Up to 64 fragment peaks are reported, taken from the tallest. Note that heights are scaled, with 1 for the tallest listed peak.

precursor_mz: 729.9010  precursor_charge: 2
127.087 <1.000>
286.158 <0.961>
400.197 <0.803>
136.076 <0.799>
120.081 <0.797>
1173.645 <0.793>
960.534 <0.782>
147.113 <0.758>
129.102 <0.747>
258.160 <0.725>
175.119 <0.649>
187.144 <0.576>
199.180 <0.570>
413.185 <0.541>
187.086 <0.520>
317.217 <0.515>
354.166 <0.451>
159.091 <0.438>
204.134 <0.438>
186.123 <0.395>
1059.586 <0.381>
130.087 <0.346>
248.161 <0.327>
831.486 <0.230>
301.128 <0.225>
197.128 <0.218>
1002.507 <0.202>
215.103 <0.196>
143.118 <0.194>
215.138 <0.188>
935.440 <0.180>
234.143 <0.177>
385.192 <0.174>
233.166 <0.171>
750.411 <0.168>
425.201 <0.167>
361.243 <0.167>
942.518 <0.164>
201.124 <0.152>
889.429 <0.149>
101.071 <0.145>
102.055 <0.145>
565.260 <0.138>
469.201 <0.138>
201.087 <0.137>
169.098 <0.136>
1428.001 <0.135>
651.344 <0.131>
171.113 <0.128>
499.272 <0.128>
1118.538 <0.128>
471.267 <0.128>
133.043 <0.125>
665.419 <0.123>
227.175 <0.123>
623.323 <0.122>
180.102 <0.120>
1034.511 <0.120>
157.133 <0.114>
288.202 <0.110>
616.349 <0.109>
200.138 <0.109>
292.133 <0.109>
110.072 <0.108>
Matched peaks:
147.11: y1 +K
248.16: y2 +T
361.24: y3 +L
831.49: y7
960.53: y8 +E
1059.59: y9 +V
1173.65: y10 +N
286.16: b2 +VW
400.20: b3 +N
499.27: b4 +V
129.10: y1-H2O
130.09: y1-NH3
942.52: y8-H2O
258.16: a2
471.27: a4
101.07: immonium Q
102.06: immonium E
159.09: immonium W
Best match: VWNVETQQILTK - near certain, 99%
Modified residues: none
Formula: C66H107N17O20
Precursor mass error: -0.3 ppm
Residues the ladder does not order: V1-W2, T6-I9

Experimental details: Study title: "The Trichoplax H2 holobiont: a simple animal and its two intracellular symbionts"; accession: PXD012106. Species of origin: Trichoplax sp. H2. Experimental condition: material: whole animals. Proteins were digested with trypsin. Instrument: Q Exactive; fragmentation: HCD.